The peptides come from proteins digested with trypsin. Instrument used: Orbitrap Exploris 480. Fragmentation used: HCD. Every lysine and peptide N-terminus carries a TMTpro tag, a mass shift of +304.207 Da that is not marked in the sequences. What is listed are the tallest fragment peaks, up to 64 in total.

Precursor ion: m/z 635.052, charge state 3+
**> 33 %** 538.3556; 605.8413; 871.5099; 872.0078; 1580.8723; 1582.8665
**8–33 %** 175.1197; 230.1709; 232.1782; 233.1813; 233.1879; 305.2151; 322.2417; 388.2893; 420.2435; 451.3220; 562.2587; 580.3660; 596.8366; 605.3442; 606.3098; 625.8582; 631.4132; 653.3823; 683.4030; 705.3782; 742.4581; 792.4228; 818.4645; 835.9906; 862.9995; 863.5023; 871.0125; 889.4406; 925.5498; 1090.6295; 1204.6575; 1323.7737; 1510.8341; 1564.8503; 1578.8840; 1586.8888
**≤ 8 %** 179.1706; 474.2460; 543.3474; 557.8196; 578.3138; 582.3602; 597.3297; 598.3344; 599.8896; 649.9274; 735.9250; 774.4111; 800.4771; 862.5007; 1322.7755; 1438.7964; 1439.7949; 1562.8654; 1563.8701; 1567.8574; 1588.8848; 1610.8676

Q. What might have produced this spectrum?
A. DGEVIKDSK (confidence 0.99)

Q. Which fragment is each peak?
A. tag ion (305.2151) | b1 (420.2435) | y1 (451.3220) | y2 (538.3556) | y4(2+) (543.3474) | a3 (578.3138) | y5(2+) (599.8896) | b3 (606.3098) | y3 (653.3823) | b7(2+) (683.4030) | b4 (705.3782) | y8(2+) (742.4581) | b5 (818.4645)

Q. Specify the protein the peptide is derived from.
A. Glial fibrillary acidic protein (Gfap, P03995), residues 414 to 422.

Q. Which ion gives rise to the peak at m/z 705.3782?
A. The peak at m/z 705.3782 is assigned to b4, which represents the first 4 residues (DGEV), charge 1+.

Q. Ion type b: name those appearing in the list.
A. b1, b3, b4, b5 and b7.

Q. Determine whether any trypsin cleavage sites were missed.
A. The enzyme failed to cut after K6, giving a count of 1.